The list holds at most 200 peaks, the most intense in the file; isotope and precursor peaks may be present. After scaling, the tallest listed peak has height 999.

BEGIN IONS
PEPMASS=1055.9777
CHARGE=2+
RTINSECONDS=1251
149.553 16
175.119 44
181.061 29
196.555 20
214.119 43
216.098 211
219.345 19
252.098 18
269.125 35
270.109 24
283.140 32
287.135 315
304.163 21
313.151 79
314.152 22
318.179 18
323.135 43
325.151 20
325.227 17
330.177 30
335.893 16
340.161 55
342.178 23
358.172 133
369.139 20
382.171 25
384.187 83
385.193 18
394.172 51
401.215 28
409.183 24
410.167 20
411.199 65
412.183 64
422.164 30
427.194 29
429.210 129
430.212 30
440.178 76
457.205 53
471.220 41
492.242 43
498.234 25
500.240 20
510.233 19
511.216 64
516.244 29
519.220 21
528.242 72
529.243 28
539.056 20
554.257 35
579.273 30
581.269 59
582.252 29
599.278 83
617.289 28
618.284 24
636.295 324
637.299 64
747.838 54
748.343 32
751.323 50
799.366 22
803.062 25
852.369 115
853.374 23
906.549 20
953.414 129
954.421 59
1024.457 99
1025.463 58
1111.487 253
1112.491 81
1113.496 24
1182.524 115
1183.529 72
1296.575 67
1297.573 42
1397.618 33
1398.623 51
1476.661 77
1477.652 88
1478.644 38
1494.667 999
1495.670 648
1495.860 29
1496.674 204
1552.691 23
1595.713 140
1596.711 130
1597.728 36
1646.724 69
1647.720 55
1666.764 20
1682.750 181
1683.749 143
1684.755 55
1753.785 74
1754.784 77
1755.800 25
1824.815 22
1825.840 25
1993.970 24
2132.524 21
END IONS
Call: SQAAASTPTNASATTDGSSTER, 0.99
Modified residues: none; Elemental formula: C81H135N27O39; Calculated monoisotopic mass: 2109.9410 Da; Bond coverage: 19 of 21; Protein: Glycogen synthase kinase-3 beta (GSK3B, A0A671WBZ2)
Annotated peaks: y15 at 1494.67, y15 isotope at 1495.67, y6 at 636.30, b3 at 287.14, y11 at 1111.49, b2 at 216.10, y15 2nd isotope at 1496.67, y17 at 1682.75, y17 isotope at 1683.75, y16 at 1595.71, b4 at 358.17, y16 isotope at 1596.71, y9 at 953.41, b5 at 429.21, y12 at 1182.52, y8 at 852.37, y10 at 1024.46, y15-NH3 at 1477.65, int(PTNA) at 384.19, b7-H2O at 599.28, y11 isotope at 1112.49, int(PTN) at 313.15, y15-H2O at 1476.66, y18 isotope at 1754.78, y18 at 1753.79, y12 isotope at 1183.53, y13 at 1296.58, b5-H2O at 411.20, y6 isotope at 637.30, b5-NH3 at 412.18, y9 isotope at 954.42, y10 isotope at 1025.46, b4-H2O at 340.16, y17 2nd isotope at 1684.76, y15 2+ at 747.84, y14 isotope at 1398.62, y7 at 751.32, y1 at 175.12, y4 at 492.24, int(AAA) at 214.12, y13 isotope at 1297.57, int(PTNAS) at 471.22, y15-NH3 isotope at 1478.64, b3-H2O at 269.13, y14 at 1397.62, y15 2+ isotope at 748.34, y5 at 579.27, a4 at 330.18, b5 isotope at 430.21, b6 at 516.24, b7 at 617.29, a5 at 401.22, y18 2nd isotope at 1755.80, b6-H2O at 498.23, y6-H2O at 618.28, y11 2nd isotope at 1113.50, b3-NH3 at 270.11, int(QAAA) at 342.18, y8 isotope at 853.37, y19 at 1824.82, int(PTN) isotope at 314.15, y2 at 304.16, int(PTNA) isotope at 385.19

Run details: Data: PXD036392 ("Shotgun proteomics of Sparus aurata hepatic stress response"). Taxon: Sparus aurata. Sample details: material: liver; trial: hypoxia; time: 48 h. Proteolytic enzyme: trypsin. The spectra were recorded on Q Exactive.